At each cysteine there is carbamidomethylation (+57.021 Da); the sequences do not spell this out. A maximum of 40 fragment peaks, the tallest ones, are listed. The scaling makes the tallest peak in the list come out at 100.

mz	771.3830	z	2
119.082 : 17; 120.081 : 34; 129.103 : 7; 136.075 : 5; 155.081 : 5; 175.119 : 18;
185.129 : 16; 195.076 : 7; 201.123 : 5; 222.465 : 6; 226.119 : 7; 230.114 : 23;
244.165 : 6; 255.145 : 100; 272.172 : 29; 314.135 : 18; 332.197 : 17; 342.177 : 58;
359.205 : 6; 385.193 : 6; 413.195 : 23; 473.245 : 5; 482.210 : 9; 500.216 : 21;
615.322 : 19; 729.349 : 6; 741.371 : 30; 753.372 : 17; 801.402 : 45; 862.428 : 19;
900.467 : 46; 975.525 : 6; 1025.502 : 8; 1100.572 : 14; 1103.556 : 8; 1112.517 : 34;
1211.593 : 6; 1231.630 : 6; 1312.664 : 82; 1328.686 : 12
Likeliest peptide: TQPDTVVWAASNPR
Assignment confidence: strong
Alternatives: none
Theoretical neutral mass: 1540.7634 Da
Explained intensity: 55%
Bonds covered: 8 of 13
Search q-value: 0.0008
Marked peaks: 255.15 (y_2-NH3); 1312.66 (y_12); 900.47 (y_8); 801.40 (y_7); 741.37 (b_7); 272.17 (y_2); 230.11 (b_2); 615.32 (y_6); 175.12 (y_1); 314.14 (internal-PDT); 1100.57 (y_10); 226.12 (internal-QP); 201.12 (internal-TV); 473.25 (y_4)

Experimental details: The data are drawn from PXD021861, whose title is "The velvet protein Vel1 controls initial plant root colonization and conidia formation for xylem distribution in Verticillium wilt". The material is from Verticillium dahliae JR2. Proteins were digested with trypsin. Which instrument? Q Exactive HF. Fragments with a clear isotope pattern were recalculated as singly charged ions.